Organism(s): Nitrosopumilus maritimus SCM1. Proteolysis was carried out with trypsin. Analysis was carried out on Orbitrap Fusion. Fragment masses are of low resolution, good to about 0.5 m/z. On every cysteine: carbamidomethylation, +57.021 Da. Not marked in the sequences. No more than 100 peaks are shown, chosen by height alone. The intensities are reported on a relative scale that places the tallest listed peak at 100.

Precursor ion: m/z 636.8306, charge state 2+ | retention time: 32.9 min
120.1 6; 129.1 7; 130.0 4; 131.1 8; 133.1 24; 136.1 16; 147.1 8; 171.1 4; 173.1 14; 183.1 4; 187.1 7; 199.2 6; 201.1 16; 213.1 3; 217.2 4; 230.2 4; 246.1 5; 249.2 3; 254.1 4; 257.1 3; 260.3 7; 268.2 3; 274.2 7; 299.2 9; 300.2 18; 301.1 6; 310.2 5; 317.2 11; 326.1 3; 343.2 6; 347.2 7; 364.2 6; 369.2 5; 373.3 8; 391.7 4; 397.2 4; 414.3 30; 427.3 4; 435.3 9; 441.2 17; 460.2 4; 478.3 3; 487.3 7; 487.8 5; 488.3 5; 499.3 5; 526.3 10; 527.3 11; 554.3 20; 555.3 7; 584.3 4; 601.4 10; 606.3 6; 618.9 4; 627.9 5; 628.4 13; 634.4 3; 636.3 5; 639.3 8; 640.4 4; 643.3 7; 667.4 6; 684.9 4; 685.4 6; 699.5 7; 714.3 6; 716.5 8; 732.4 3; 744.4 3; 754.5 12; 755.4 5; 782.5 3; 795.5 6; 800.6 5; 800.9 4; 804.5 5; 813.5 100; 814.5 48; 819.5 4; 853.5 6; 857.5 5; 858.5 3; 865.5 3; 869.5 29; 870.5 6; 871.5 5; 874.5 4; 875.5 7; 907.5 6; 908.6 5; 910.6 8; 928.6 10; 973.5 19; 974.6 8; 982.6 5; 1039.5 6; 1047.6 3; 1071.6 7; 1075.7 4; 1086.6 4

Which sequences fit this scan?
ADLCPDLDIIK
Est. probability: 0.99

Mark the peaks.
y1 at 147.1; y2 at 260.3; y3 at 373.3; y4 at 488.3; y5 at 601.4; y6 at 716.5; y7 at 813.5; y8 at 973.5; y9 at 1086.6; b2 at 187.1; b3 at 300.2; b4 at 460.2; y1-H2O at 129.1; y7-H2O at 795.5; y7 13C at 814.5; y8 13C at 974.6

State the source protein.
GTP-binding protein HSR1-related (Nmar_1534, A9A4X6), residues 228 to 238.